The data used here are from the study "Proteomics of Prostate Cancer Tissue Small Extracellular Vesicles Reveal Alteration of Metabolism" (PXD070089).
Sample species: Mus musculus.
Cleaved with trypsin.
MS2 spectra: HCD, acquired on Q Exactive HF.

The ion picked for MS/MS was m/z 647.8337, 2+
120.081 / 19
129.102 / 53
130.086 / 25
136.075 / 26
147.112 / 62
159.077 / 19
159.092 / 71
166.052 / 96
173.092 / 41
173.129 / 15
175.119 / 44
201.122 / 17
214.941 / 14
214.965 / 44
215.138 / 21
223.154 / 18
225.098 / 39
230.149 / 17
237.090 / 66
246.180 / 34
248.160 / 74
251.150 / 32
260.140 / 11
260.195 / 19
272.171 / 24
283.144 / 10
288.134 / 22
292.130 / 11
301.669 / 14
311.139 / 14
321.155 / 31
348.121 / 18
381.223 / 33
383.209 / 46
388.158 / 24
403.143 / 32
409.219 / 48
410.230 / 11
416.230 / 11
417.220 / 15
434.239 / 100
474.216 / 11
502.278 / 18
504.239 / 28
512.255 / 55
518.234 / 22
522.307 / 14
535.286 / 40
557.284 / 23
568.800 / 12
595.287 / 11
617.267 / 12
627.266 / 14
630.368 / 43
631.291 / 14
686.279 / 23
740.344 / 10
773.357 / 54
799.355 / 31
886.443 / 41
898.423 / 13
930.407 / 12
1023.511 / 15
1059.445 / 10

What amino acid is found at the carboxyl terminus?
Lysine, written K.

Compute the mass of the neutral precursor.
1293.653 Da, from (m/z − 1.00728) × 2.

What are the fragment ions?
{"y1": 147.11, "y8²⁺": 512.26, "y6": 773.36, "y1-H2O": 129.10, "b4": 409.22, "y7": 886.44, "a4": 381.22, "y1-NH3": 130.09, "y4": 557.28, "b9²⁺": 518.23, "b2": 159.08, "y2": 260.20, "y8": 1023.51, "b5": 522.31, "b8": 898.42, "y9²⁺": 568.80}

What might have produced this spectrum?
SALHITDC[Carbamidomethyl]HLK
Conf.: secure, 99%
Next best: none

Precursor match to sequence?
A theoretical m/z of 647.8323 puts the error at +2.2 ppm.

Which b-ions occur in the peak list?
b2, b4, b5, b8 and b9.

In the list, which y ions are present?
y1, y2, y4, y6, y7, y8 and y9.